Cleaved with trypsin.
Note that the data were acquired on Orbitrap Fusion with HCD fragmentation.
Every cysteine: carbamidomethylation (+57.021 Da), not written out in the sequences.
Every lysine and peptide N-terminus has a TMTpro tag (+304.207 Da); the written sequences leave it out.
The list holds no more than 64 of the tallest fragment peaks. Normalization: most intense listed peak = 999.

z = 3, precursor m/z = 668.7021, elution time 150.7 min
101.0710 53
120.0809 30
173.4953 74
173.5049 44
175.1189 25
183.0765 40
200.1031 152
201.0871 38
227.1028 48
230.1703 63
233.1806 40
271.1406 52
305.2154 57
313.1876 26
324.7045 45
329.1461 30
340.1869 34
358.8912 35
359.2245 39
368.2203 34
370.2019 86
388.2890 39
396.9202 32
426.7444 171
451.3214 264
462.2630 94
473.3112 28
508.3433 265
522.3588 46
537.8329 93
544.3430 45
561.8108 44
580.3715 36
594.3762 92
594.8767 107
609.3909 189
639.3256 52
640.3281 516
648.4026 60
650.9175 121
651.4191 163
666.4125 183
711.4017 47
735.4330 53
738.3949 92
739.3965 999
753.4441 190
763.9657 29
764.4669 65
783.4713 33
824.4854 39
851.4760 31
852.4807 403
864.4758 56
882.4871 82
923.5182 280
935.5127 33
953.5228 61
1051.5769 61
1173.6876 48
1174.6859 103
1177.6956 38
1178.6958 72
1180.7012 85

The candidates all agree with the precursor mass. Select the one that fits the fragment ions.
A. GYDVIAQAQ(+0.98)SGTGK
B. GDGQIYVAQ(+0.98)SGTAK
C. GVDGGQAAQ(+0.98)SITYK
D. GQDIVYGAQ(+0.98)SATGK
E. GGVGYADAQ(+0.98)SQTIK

A = GYDVIAQAQ(+0.98)SGTGK.

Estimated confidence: 99%
Ion assignments:
| m/z | ion |
|---|---|
| 101.07 | imm Q |
| 200.10 | int. AQ |
| 201.09 | int. AQ(+0.98) |
| 271.14 | int. AQA |
| 305.22 | tag ion |
| 313.19 | int. IAQ |
| 324.70 | y4-H2O++ |
| 329.15 | int. QAQ(+0.98) |
| 368.22 | y5-H2O++ |
| 451.32 | y1 |
| 508.34 | y2 |
| 609.39 | y3 |
| 640.33 | b3 |
| 648.40 | y4-H2O |
| 666.41 | y4 |
| 711.40 | a4 |
| 735.43 | y5-H2O |
| 739.40 | b4 |
| 753.44 | y5 |
| 824.49 | a5 |
| 852.48 | b5 |
| 864.48 | y6-H2O |
| 882.49 | y6 |
| 923.52 | b6 |
| 935.51 | y7-H2O |
| 953.52 | y7 |
| 1051.58 | b7 |